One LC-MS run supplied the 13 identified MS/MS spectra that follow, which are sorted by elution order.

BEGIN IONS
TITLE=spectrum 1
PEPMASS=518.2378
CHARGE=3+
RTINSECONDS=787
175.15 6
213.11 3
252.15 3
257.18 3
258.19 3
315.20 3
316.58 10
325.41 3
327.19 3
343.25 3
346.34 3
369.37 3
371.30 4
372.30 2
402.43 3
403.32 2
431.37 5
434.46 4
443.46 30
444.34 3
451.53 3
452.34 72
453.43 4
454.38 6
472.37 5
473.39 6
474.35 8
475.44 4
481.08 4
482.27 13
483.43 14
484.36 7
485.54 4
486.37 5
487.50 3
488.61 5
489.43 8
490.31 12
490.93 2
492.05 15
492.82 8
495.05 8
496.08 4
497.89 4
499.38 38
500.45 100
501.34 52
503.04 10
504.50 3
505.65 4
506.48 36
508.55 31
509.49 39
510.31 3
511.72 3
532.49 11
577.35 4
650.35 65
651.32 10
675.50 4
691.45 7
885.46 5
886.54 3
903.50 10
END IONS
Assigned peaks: y10^2 452.34, b6 650.35, y10-H2O^2 443.46, y6 490.31, b10^2 532.49, y10 903.50, y8 691.45, y7 577.35, b14^2 675.50, b2 252.15
Match: HNAPTEPDNSGSAAGK
Confidence: 99%
Share of listed intensity explained: 29%

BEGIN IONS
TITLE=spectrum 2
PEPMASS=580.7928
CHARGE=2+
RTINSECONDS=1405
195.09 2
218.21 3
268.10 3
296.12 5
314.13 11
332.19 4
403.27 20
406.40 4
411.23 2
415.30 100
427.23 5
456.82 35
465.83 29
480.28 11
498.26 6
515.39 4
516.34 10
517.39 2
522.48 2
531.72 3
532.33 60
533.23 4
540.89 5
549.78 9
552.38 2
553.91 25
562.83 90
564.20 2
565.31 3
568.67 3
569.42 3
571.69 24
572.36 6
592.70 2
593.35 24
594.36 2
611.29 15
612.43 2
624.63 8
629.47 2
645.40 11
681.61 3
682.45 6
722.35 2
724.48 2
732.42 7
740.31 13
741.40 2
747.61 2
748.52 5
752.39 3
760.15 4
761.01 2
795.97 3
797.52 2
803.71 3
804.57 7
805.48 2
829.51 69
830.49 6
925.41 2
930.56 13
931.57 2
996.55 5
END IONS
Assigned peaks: y8^2 415.30, y8 829.51, y5 532.33, y9-H2O^2 456.82, y9^2 465.83, precursor-H2O^2 571.69, y4 403.27, b6-H2O 611.29, y9 930.56, b7-H2O 740.31, y6 645.40, b3-H2O 314.13, b5 or y10^2 516.34, y7 732.42, y8 iso1 830.49, b5-H2O 498.26, b10-H2O 996.55, y5 iso1 533.23, y5-NH3 515.39, b3 332.19, y2 218.21, y9 iso1 931.57, b9-H2O 925.41, b7-H2O iso1 741.40, b4-H2O 411.23, b6 629.47, b6-H2O iso1 612.43
Match: ETTPSIEGQAK
Confidence: 99%
Share of listed intensity explained: 63%

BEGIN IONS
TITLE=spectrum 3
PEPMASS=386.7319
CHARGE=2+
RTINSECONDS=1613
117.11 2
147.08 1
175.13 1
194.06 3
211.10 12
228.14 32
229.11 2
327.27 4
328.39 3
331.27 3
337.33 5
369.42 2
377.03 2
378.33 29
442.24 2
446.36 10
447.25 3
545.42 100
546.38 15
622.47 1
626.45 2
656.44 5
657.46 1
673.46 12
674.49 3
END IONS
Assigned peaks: y5 545.42, b2 228.14, y5 iso1 546.38, y6 673.46, b2-NH3 211.10, y4 446.36, y6-NH3 656.44, y6^2 337.33, b3 327.27, y3 331.27, y6 iso1 674.49, y4 iso1 447.25, b6 626.45, b4 442.24, y6-NH3 iso1 657.46, y1 147.08
Match: VQVDALK
Confidence: 99%
Share of listed intensity explained: 82%

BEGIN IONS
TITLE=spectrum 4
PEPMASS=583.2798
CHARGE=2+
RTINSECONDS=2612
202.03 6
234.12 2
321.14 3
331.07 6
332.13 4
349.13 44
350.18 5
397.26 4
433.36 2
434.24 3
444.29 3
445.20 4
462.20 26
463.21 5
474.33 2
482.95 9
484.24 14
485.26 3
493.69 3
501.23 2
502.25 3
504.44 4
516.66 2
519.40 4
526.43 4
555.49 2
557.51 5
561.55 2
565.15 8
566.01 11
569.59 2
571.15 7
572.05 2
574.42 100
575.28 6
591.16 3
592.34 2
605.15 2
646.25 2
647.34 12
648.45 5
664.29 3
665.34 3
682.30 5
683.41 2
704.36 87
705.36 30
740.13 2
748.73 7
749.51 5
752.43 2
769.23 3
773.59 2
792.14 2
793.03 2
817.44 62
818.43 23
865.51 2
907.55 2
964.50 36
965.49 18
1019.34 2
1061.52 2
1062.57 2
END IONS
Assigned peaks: precursor-H2O^2 574.42, y6 704.36, y7 817.44, b3 349.13, y8 964.50, y6 iso1 705.36, b4 462.20, y7 iso1 818.43, y8 iso1 965.49, y4 484.24, y5 647.34, y8^2 482.95, b2 202.03, b3-H2O 331.07, b3 iso1 350.18, b4 iso1 463.21, b6 682.30, y5 iso1 648.45, y3 397.26, y9^2 526.43, b4-NH3 445.20, b5 519.40, b4-H2O 444.29, a3 321.14, b6-NH3 665.34, b5-NH3 502.25, b6-H2O 664.29, a4 434.24, b7 769.23, y4 iso1 485.26, b5-H2O 501.23, b6 iso1 683.41, y2 234.12
Match: NSFIGYSYSK
Confidence: 99%
Share of listed intensity explained: 84%

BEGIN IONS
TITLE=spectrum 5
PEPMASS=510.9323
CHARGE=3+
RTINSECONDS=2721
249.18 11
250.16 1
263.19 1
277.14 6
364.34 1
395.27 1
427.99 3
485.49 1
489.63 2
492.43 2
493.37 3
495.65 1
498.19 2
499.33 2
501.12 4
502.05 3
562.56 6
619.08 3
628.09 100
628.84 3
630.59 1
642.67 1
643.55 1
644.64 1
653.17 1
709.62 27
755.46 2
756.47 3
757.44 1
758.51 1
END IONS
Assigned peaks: y11^2 628.09, y12^2 709.62, a2 249.18, y10^2 562.56, b2 277.14, b11^2 628.84
Match: LYMDYSATTPIKK
Confidence: 90%
Share of listed intensity explained: 77%

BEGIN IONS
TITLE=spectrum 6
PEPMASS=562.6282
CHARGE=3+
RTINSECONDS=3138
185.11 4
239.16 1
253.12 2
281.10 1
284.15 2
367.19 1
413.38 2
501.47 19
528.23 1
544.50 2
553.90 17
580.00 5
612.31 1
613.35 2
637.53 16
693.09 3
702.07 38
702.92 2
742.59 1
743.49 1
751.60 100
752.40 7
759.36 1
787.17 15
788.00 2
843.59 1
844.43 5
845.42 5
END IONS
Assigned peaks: y13^2 751.60, y12^2 702.07, y13^3 501.47, y11^2 637.53, y14^2 787.17, y10^2 580.00, b2 185.11, y12-H2O^2 693.09, b4 413.38
Match: LAVEDANLDLDKVDR
Confidence: 90%
Share of listed intensity explained: 79%

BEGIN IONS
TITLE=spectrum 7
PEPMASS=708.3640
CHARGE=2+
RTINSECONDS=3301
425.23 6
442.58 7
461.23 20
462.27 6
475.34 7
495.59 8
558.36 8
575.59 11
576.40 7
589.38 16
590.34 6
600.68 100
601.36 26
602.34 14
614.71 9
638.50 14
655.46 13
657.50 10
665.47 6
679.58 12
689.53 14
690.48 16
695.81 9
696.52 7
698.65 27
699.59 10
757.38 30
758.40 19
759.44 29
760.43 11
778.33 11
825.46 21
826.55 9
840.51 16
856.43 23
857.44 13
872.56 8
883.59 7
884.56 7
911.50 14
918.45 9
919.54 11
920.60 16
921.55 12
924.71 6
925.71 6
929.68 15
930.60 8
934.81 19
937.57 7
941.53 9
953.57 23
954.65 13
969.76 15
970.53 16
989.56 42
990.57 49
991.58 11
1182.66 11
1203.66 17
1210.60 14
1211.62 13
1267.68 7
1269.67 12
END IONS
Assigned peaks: y10 1203.66, y7 840.51, y5 638.50, y8 911.50, b6-H2O 689.53, b11 1269.67, b7 778.33, b10 1182.66, b8 941.53, b5-H2O 558.36, y4 475.34
Match: LVYEAMAYQISK
Confidence: 90%
Share of listed intensity explained: 14%

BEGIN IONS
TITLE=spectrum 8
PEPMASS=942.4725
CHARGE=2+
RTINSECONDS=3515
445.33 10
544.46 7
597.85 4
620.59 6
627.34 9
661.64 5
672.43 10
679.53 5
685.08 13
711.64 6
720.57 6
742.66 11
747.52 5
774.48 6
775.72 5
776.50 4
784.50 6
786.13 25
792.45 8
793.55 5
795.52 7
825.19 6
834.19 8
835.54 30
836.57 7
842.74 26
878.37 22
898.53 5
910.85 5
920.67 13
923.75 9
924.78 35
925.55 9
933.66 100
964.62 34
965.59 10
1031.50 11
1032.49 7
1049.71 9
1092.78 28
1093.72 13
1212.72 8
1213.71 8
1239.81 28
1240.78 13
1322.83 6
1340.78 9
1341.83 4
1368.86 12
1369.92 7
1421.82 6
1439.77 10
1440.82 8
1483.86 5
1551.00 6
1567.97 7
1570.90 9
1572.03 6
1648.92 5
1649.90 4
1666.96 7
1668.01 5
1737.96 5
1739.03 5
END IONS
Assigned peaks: precursor-H2O^2 933.66, y8 964.62, y7 835.54, y10 1239.81, y9 1092.78, y14^2 842.74, y13^2 786.13, y15^2 878.37, y9 iso1 1093.72, y11^2 685.08, b8 920.67, y10 iso1 1240.78, y11 1368.86, y12^2 742.66, b9-H2O 1031.50, b12 1439.77, y8 iso1 965.59, y4 445.33, y6 672.43, y13 1570.90, b11 1340.78, b9 1049.71, b6-H2O 627.34, b10 1212.72, b7 792.45, b12 iso1 1440.82, b10 iso1 1213.71, y7 iso1 836.57, y11 iso1 1369.92, y5 544.46, b13 1567.97, b13^2 784.50, y13 iso1 1572.03, y10^2 620.59, b11-H2O 1322.83, b12-H2O 1421.82, b7-H2O 774.48, b14-H2O 1648.92, b7 iso1 793.55, y12 1483.86, b11 iso1 1341.83
Match: EALSDEFKEYQVQVAK
Confidence: 99%
Share of listed intensity explained: 78%

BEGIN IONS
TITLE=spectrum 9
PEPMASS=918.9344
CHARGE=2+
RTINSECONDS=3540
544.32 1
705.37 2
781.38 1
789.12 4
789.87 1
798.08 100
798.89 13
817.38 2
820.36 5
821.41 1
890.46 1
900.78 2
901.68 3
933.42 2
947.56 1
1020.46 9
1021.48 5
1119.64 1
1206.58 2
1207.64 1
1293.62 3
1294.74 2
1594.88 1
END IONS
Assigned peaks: y15^2 798.08, y9 1020.46, y7 820.36, y9 iso1 1021.48, y15-H2O^2 789.12, y12 1293.62, y11 1206.58, b8 817.38, y12 iso1 1294.74, y6 705.37, y11 iso1 1207.64, b5 544.32, y7 iso1 821.41
Match: EIPGFSSVSIDNEETGR
Confidence: 99%
Share of listed intensity explained: 84%

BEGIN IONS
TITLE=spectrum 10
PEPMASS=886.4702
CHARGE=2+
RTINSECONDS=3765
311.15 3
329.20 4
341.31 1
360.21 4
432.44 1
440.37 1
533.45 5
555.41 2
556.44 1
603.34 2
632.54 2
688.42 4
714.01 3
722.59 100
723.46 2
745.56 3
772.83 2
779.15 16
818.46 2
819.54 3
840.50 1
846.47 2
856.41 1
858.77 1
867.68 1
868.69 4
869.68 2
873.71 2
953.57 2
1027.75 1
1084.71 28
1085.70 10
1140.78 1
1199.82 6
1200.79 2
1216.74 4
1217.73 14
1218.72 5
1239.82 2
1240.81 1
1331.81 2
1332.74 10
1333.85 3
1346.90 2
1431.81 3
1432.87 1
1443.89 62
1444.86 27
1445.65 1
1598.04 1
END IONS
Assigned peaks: y14^2 722.59, y14 1443.89, y11 1084.71, y14 iso1 1444.86, y15^2 779.15, y11 iso1 1085.70, y12 1199.82, y5 533.45, b3 329.20, b6 688.42, b3-H2O 311.15, y7 745.56, b12 1239.82, b5-H2O 555.41, y12 iso1 1200.79, b12 iso1 1240.81
Match: NTIPFDPNGALVTSGIR
Confidence: 99%
Share of listed intensity explained: 76%

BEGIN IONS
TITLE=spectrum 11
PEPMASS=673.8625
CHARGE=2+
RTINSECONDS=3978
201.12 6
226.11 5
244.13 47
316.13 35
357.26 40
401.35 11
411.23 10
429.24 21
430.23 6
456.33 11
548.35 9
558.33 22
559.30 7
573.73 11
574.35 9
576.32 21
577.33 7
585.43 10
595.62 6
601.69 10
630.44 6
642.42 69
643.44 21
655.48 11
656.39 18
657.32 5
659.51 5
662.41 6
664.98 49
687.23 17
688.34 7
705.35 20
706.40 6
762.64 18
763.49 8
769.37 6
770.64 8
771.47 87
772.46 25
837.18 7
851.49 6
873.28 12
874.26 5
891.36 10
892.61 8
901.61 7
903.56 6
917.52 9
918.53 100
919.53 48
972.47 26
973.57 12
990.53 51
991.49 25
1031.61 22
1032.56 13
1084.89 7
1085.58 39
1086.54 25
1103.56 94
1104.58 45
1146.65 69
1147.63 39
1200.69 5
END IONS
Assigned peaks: y8 918.53, b10 1103.56, y7 771.47, y10 1146.65, y6 642.42, b9 990.53, precursor-H2O^2 664.98, y8 iso1 919.53, y2 244.13, b10 iso1 1104.58, y3 357.26, b10-H2O 1085.58, y10 iso1 1147.63, b3 316.13, b9-H2O 972.47, y7 iso1 772.46, b9 iso1 991.49, b10-H2O iso1 1086.54, y9 1031.61, b5-H2O 558.33, b4 429.24, y6 iso1 643.44, b5 576.32, b6 705.35, y9 iso1 1032.56, b9-H2O iso1 973.57, a4 401.35, y4 456.33, y10^2 573.73, y5 585.43, b8 891.36, b4-H2O 411.23, a5 548.35, b5 iso1 577.33, y8-NH3 901.61, b4 iso1 430.23, y11^2 630.44, b2 201.12, b6 iso1 706.40, y2-H2O 226.11, b11 1200.69
Match: SIDLFEGEVLPK
Confidence: 99%
Share of listed intensity explained: 85%

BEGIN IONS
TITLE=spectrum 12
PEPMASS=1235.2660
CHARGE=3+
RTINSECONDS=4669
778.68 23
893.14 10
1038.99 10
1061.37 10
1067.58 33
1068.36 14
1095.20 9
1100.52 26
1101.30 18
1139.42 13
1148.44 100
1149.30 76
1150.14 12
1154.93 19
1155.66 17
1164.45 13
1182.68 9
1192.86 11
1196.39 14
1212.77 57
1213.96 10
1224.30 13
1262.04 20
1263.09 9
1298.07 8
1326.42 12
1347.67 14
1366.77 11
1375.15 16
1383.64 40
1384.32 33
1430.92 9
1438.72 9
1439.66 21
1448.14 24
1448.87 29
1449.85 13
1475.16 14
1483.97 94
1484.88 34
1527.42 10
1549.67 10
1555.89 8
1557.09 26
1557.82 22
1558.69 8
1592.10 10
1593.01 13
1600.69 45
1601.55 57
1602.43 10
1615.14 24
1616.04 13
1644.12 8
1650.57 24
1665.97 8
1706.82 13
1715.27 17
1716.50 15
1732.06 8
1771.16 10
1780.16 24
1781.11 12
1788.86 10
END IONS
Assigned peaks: y19^2 1148.44, y27^2 1600.69, y23^2 1383.64, y27^3 1067.58, y26^2 1557.09, y28^3 1100.52, b27^2 1615.14, y24^2 1448.14, y21^2 1262.04, b29^2 1715.27, b10-H2O 1164.45, y22^2 1326.42, b10 1182.68, y12 1555.89
Match: ELYVSFAENEVKPLATELDEEERFPYETVEK
Confidence: 90%
Share of listed intensity explained: 30%

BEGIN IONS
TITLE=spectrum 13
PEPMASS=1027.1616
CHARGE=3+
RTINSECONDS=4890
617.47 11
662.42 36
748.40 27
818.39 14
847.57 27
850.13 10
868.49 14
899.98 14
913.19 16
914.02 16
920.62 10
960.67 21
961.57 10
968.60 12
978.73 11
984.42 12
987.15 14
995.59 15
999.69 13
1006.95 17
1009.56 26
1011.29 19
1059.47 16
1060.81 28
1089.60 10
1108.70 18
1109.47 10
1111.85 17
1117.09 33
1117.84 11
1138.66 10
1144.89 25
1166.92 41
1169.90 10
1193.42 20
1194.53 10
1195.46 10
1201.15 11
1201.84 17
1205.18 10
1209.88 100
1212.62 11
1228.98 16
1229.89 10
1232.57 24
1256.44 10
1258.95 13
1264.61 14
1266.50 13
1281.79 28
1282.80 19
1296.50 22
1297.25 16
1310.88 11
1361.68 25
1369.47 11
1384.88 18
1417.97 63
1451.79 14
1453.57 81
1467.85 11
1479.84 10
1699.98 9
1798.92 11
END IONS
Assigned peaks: y23^2 1209.88, b28^2 1453.57, b27^2 1417.97, b23^2 1166.92, b6 662.42, b22^2 1117.09, b21^2 1060.81, y11 1281.79, y6 748.40, y7 847.57, y8 960.67, y11 iso1 1282.80, y18-H2O^2 913.19, b18^2 899.98, b9-H2O 999.69, y24^2 1266.50, y5 617.47, b18 1798.92, b15 1479.84, y8 iso1 961.57, b17 1699.98
Match: FISSNIPEEYGGGGAGYVSYAIVMEEIAR
Confidence: 90%
Share of listed intensity explained: 50%

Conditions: Sample species: Clostridioides difficile 630. Experimental condition: strain: 630Δerm; material: cells; extract: cytosolic protein fraction; medium: brain heart infusion (BHI) complex medium; time: late exponential phase; internal standard: 15N-labelled cells grown on 15N-CDCM. Digestion enzyme: trypsin. MS instrument: LTQ Orbitrap Velos | fragmentation: CID. The fragment scans are low resolution (about ±0.5 m/z).